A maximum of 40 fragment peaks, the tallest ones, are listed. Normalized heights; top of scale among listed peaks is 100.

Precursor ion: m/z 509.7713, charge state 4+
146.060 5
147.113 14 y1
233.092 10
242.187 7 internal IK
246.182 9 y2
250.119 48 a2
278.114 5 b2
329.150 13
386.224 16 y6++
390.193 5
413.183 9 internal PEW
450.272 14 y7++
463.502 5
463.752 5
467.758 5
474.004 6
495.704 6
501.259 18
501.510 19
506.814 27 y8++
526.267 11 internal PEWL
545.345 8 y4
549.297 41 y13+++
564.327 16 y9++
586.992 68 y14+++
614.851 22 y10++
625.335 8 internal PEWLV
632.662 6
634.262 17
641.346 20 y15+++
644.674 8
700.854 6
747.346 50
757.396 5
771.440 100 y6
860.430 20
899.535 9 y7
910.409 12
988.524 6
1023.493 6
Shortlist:
1. NYIRTC(cam)TDIKPEWLVK [near certain]
PTMs: carbamidomethylation on C6 | Elemental formula: C92H146N24O26S | Monoisotopic mass: 2035.0561 Da | Precursor mass error: +0.0 ppm | Neutral mass: 2035.056 Da

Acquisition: Organisms in this study: Homo sapiens and Mus musculus. Sample details: genotype: JMJD5 wild type. Digested with trypsin. Instrument used: Orbitrap Fusion Lumos. Fragmentation used: HCD.